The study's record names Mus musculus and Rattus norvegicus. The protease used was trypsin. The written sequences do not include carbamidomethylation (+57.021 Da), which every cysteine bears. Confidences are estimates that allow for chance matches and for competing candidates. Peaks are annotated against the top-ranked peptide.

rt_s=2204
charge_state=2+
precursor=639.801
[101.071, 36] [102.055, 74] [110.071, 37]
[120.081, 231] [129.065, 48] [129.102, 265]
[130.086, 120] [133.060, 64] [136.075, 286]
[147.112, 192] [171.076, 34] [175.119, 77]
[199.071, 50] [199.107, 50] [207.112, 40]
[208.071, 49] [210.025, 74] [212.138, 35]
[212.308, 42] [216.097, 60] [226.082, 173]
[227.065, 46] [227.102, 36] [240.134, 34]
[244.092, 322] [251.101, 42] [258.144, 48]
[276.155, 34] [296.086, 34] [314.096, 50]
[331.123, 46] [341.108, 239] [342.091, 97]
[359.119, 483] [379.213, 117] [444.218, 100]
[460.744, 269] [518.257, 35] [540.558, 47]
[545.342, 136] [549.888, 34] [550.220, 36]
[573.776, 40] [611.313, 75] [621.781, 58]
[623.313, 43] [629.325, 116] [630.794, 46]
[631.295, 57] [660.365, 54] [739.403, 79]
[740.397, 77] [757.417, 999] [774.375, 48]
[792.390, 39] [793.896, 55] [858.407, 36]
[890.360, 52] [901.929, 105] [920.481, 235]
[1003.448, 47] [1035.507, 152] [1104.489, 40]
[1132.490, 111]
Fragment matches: 757.417 -> y6 | 359.119 -> b3 | 244.092 -> b2 | 136.075 -> imm(Y) | 460.744 -> y7 2+ | 129.102 -> y1-H2O | 341.108 -> b3-H2O | 920.481 -> y7 | 147.112 -> y1 | 226.082 -> b2-H2O | 1035.507 -> y8 | 545.342 -> y4 | 130.086 -> y1-NH3 | 379.213 -> y6 2+ | 1132.490 -> b9 | 342.091 -> b3-NH3 | 739.403 -> y6-H2O | 740.397 -> y6-NH3 | 611.313 -> int. PDRLE | 102.055 -> imm(E) | 216.097 -> a2 | 631.295 -> precursor-H2O 2+ 13C | 660.365 -> y5 | 890.360 -> b7 | 258.144 -> y2-H2O | 1003.448 -> b8 | 630.794 -> precursor-H2O 2+ | 331.123 -> a3 | 227.065 -> b2-NH3 | 1104.489 -> a9 | 573.776 -> y9-NH3 2+ | 101.071 -> imm(Q) | 518.257 -> y8 2+ | 276.155 -> y2
Match: (+27.99)-SQDYPDRLEK
P(correct): 0.50
Next best: S(+27.99)QDYPDRLEK (confidence 0.40)
Observed mass: 1277.587 Da